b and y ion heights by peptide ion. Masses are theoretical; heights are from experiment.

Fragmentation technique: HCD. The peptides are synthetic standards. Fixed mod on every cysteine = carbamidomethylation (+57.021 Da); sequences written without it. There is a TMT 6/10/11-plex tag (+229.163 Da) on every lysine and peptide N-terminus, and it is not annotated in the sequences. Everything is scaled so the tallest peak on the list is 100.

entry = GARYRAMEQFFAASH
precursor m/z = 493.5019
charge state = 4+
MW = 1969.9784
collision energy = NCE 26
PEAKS
120.081=19 <imm(F)>
156.077=100 <y1>
243.109=16 <y2>
257.669=3 <b3(2+)>
314.146=6 <y3>
385.183=12 <y4>
388.876=12 <b8(3+)>
431.563=16 <b9(3+)>
480.585=22 <b10(3+)>
529.608=25 <b11(3+)>
532.251=12 <y5>
553.287=50 <b12(3+)>
576.966=66 <b13(3+)>
582.811=6 <b8(2+)>
605.977=88 <b14(3+)>
646.840=9 <b9(2+)>
679.320=3 <y6>
720.374=12 <b10(2+)>
793.909=6 <b11(2+)>
829.427=12 <b12(2+)>
864.946=9 <b13(2+)>
$$$$

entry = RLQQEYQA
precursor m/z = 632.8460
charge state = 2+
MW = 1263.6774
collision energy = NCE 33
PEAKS
218.114=11 <y2>
378.240=6 <b4(2+)>
381.177=3 <y3>
386.271=5 <b1>
442.761=43 <b5(2+)>
499.355=2 <b2>
524.293=39 <b6(2+)>
588.322=100 <b7(2+)>
627.414=4 <b3>
638.278=2 <y5>
755.473=2 <b4>
884.515=14 <b5>
1047.578=13 <b6>
$$$$

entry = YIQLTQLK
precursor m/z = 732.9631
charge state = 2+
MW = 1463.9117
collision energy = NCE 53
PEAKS
376.276=25 <y1>
393.234=100 <b1>
489.360=10 <y2>
506.318=36 <b2>
617.418=3 <y3>
634.376=28 <b3>
718.466=3 <y4>
747.460=5 <b4>
848.508=2 <b5>
$$$$

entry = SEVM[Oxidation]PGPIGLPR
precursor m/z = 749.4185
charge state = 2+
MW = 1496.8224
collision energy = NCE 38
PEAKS
175.119=28 <y1>
272.172=40 <y2>
317.202=38 <b1>
385.256=5 <y3>
403.748=2 <y8(2+)>
442.277=16 <y4>
446.245=100 <b2>
545.313=69 <b3>
555.361=2 <y5>
652.414=10 <y6>
692.349=33 <b4>
709.436=9 <y7>
806.488=81 <y8>
846.423=13 <b6>
953.524=4 <y9>
1052.592=2 <y10>
1056.560=2 <b8>
1113.581=3 <b9>
1226.665=2 <b10>
$$$$

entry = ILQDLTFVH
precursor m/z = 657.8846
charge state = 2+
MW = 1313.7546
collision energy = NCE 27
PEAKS
156.077=100 <y1>
255.145=25 <y2>
343.254=6 <b1>
402.214=7 <y3>
456.338=3 <b2>
503.261=2 <y4>
584.397=2 <b3>
616.345=8 <y5>
699.424=17 <b4>
731.372=1 <y6>
812.508=9 <b5>
913.556=17 <b6>
972.515=2 <y8>
1060.624=21 <b7>
1159.692=43 <b8>
$$$$

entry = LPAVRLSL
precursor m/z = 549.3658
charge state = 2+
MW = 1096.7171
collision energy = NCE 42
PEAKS
132.102=9 <y1>
219.134=23 <y2>
332.218=2 <y3>
343.254=100 <b1>
378.242=3 <y7(2+)>
383.760=41 <b5(2+)>
440.307=8 <b2>
483.819=10 <b7(2+)>
488.319=5 <y4>
511.344=60 <b3>
587.388=4 <y5>
610.413=17 <b4>
658.425=5 <y6>
755.477=71 <y7>
$$$$